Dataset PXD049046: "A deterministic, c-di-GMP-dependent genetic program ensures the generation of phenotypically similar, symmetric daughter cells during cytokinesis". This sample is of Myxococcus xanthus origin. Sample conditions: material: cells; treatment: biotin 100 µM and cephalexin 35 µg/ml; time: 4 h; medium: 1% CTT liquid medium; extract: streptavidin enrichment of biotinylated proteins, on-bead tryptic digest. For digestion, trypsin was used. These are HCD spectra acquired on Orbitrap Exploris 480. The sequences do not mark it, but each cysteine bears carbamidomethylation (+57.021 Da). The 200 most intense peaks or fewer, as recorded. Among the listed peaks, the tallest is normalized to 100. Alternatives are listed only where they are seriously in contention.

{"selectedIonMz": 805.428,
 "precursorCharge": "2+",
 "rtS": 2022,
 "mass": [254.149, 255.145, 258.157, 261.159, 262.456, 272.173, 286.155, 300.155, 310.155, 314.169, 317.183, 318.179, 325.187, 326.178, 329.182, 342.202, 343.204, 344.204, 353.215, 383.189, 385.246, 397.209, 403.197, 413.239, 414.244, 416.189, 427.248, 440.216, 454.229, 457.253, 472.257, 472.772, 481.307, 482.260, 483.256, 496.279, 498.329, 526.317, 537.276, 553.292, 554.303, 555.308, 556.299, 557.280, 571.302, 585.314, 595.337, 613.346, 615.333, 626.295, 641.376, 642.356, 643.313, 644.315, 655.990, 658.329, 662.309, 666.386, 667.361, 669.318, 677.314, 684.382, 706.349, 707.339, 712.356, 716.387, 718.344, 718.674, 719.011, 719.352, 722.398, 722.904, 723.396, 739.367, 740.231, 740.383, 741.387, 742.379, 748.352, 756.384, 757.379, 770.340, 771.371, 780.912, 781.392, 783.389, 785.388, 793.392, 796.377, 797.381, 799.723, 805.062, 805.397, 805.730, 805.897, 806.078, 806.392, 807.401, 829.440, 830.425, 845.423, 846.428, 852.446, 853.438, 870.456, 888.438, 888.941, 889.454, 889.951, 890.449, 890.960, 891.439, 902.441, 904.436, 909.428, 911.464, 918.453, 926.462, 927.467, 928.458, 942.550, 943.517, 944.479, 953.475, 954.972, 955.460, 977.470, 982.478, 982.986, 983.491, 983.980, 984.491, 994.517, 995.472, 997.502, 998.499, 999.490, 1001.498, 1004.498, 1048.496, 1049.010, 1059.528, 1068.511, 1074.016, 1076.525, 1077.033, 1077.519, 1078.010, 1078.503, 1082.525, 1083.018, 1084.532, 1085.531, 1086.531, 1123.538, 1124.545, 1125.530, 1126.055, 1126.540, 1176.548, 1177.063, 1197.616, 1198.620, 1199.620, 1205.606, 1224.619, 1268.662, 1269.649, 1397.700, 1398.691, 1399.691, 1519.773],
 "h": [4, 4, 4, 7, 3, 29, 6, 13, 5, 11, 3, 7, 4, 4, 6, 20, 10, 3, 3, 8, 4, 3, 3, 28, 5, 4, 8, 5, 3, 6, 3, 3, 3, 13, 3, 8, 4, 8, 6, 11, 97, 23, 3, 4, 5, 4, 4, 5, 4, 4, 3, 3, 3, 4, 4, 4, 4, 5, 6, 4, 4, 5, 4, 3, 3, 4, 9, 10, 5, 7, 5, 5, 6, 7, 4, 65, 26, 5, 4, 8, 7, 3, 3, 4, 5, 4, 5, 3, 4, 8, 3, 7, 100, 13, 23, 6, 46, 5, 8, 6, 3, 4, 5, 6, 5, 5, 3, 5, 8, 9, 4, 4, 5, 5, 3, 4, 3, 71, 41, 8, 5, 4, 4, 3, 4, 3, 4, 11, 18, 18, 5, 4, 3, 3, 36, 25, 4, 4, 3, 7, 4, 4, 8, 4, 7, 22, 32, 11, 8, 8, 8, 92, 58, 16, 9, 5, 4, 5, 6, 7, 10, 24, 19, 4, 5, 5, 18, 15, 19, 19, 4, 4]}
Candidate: LVEALSAWWPNAPR (confidence 99%)
Monoisotopic mass: 1608.8413 Da; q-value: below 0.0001; Precursor neutral mass: 1608.841 Da; Residues whose order the peaks leave open: L1-V2, N11-A12, P13-R14
Assigned peaks:
* 272.173 = y2
* 457.253 = y4
* 554.303 = y5
* 740.383 = y6
* 926.462 = y7
* 997.502 = y8
* 1084.532 = y9
* 1197.616 = y10
* 1268.662 = y11
* 1397.700 = y12
* 342.202 = b3
* 413.239 = b4
* 526.317 = b5
* 613.346 = b6
* 684.382 = b7
* 255.145 = y2-NH3
* 326.178 = y3-NH3
* 537.276 = y5-NH3
* 909.428 = y7-NH3
* 595.337 = b6-H2O
* 666.386 = b7-H2O
* 385.246 = a4
* 498.329 = a5
* 300.155 = int(VEA)
* 314.169 = int(EAL)
* 343.204 = b3 iso1
* 344.204 = b3 iso2
* 414.244 = b4 iso1
* 555.308 = y5 iso1
* 741.387 = y6 iso1
* 927.467 = y7 iso1
* 998.499 = y8 iso1
* 1085.531 = y9 iso1
* 1086.531 = y9 iso2
* 1198.620 = y10 iso1
* 1199.620 = y10 iso2
* 1398.691 = y12 iso1
* 1399.691 = y12 iso2